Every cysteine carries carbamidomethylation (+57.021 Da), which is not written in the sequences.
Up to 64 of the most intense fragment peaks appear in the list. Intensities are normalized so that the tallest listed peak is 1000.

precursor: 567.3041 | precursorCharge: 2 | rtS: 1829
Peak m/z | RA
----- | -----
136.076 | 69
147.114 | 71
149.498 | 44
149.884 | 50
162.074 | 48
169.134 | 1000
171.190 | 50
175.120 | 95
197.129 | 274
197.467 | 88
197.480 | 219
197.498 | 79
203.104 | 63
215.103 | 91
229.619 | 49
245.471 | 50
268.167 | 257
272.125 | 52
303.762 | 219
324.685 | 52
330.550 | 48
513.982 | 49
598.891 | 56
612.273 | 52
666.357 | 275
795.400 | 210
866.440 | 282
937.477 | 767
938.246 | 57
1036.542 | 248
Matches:
1) PVAAEVYQTR (very high)
Modifications: none
Molecular formula: C50H80N14O16
Calculated mass: 1132.5877 Da
Share of listed intensity explained: 71%
From protein: Lactotransferrin (LTF, O77811)
Residues: 82-91
Taxon: Equus caballus
Interpreted peaks: 175.120 -> y1, 666.357 -> y5, 795.400 -> y6, 866.440 -> y7, 937.477 -> y8, 1036.542 -> y9, 197.129 -> b2, 268.167 -> b3, 169.134 -> a2, 272.125 -> internal-AAE, 136.076 -> imm(Y)

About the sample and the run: organism=Equus caballus. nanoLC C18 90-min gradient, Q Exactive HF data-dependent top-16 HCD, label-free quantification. Sample details: material: dental pulp of cheek tooth; extract: guanidine hydrochloride extract. Digestion of the proteins employed trypsin. What were the spectra measured on? Q Exactive HF.